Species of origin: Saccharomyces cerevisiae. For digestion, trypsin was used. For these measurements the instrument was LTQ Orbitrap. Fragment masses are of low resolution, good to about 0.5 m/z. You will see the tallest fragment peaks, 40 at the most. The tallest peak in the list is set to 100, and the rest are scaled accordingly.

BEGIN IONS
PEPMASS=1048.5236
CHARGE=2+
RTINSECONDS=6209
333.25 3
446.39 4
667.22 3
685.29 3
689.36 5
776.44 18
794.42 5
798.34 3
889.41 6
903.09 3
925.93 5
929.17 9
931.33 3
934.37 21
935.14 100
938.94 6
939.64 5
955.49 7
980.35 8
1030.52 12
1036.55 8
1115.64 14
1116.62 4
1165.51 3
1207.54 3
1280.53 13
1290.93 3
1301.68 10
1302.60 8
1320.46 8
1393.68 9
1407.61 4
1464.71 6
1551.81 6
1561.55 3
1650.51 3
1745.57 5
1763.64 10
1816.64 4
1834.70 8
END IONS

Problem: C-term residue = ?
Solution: Residue: lysine (K).

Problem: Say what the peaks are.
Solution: 333.25 (y3) | 446.39 (y4) | 689.36 (y7) | 776.44 (y8) | 889.41 (y9) | 1036.55 (y10) | 1165.51 (y11) | 1280.53 (y12) | 1393.68 (y13) | 1464.71 (y14) | 955.49 (y18++) | 931.33 (b9) | 1207.54 (b11) | 1320.46 (b12) | 1407.61 (b13) | 1650.51 (b16) | 1763.64 (b17) | 1834.70 (b18) | 685.29 (b7-H2O) | 798.34 (b8-H2O) | 1561.55 (b15-H2O)

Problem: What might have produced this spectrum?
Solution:
* SVTQESALDEFLSTAALADK, probability 0.99

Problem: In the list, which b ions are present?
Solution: b9, b11, b12, b13, b16, b17 and b18.

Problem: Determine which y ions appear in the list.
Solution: y3, y4, y7, y8, y9, y10, y11, y12, y13, y14 and y18.

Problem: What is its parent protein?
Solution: Large subunit GTPase 1 (LSG1, P53145), residues 67 to 86.

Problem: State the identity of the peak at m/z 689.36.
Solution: The annotation at m/z 689.36 is y7, which stands for the last 7 residues (TAALADK), charge 1+.